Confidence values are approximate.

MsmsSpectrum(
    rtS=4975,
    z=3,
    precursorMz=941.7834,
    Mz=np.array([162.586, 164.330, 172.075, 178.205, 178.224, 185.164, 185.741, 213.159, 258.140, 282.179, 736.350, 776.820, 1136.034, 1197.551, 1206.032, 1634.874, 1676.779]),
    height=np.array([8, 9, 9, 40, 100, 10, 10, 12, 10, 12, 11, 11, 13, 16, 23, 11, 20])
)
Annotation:
y6 736.350
y13 1676.779
y19²⁺ 1206.032
b2 +IV 213.159
y2-H2O 258.140
b3-H2O 282.179
a2 185.164
First choice: IVSLPEC[Carbamidomethyl]FNSPYGAK[GG]YFPEYAEK
Confidence in the match: toss-up, 60%
Lower-ranked matches: none close

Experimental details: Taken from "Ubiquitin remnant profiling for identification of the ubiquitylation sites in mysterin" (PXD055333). Sample from Homo sapiens. Experimental condition: strain: HEK293T; material: cells; extract: K-ε-GG ubiquitin remnant peptide enrichment. The protease here was trypsin. For these measurements the instrument was Orbitrap Fusion Lumos and fragmentation was done by HCD.